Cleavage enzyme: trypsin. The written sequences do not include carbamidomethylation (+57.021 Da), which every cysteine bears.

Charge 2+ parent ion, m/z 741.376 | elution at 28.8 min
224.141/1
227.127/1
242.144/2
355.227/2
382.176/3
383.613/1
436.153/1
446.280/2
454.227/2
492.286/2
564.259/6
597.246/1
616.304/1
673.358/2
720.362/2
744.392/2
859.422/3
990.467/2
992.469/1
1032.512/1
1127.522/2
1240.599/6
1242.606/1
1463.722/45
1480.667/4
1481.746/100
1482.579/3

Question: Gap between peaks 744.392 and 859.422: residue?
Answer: The residue mass of aspartate (D) is 115.027, which matches the gap of 115.030.

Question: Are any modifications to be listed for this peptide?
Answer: No modification to report.

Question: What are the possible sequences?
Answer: QIIHMDAIQAEGR - 99%

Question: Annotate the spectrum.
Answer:
673.358	y6
744.392	y7
859.422	y8
990.467	y9
1127.522	y10
564.259	y10++
1240.599	y11
242.144	b2
355.227	b3
492.286	b4
224.141	b2-H2O
720.362	b6-H2O
1032.512	b9-H2O
1481.746	precursor

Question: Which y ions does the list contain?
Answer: y6, y7, y8, y9, y10 and y11.

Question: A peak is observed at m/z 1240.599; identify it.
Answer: It is y11 at m/z 1240.599: the last 11 residues (IHMDAIQAEGR), charge 1+.

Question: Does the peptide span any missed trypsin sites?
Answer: Zero.